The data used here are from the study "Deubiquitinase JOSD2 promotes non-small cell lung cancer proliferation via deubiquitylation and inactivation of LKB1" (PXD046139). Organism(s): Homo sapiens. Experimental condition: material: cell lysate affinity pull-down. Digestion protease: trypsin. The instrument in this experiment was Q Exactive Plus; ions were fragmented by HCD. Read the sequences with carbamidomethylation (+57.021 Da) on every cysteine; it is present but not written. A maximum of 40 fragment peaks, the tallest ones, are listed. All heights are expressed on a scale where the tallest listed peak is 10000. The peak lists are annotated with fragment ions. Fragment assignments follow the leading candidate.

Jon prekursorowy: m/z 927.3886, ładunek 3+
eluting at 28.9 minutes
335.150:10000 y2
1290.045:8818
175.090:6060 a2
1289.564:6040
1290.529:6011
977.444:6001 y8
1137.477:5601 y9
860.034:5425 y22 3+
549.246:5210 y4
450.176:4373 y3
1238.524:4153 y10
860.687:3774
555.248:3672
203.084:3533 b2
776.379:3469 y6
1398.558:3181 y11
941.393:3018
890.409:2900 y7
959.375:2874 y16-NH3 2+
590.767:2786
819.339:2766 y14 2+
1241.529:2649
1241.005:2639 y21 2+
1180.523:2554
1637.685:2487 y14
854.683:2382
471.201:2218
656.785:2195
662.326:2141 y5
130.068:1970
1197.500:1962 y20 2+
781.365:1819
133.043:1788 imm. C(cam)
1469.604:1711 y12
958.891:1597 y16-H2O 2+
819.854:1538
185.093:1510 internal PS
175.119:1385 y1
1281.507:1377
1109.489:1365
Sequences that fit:
#1 MAPSCSVLHCPAACTCSNNIVDCR - 0.99
Modifications: only the fixed ones | Chemical formula: C108H178N36O38S6 | Calculated mass: 2779.1427 Da | Intensity explained: 60% | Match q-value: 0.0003 | Protein match: Slit homolog 2 protein (SLIT2, O94813) | Location: 264-287 | Observed mass: 2779.144 Da | Cleavage: one end was not made by the enzyme